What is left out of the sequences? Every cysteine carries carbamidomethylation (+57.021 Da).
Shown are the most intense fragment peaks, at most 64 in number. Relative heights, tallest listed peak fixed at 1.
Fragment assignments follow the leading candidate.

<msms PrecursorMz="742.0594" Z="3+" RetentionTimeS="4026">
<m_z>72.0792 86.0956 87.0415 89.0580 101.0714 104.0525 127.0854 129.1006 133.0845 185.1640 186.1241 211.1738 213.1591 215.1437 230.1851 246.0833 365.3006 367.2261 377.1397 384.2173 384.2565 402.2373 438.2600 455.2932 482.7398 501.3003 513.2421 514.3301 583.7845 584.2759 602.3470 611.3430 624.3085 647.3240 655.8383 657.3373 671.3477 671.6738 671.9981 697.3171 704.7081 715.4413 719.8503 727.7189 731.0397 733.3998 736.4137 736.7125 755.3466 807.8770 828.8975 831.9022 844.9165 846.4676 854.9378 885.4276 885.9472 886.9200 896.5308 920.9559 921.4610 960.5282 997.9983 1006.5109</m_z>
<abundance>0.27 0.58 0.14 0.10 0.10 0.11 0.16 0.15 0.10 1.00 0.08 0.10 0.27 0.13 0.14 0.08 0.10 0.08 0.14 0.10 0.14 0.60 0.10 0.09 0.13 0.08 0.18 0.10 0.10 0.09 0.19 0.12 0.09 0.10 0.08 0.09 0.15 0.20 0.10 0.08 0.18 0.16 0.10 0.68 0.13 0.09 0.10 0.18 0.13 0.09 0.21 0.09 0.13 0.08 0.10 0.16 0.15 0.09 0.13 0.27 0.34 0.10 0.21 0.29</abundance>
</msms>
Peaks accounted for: no assignments
Leading candidate: unknown

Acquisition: Derived from Morus alba. Sample details: material: suspension culture cells; extract: total protein, phenol extraction, tryptic digest. Protease for the digest: trypsin. Run on 6550 iFunnel Q-TOF LC/MS, fragmented with CID.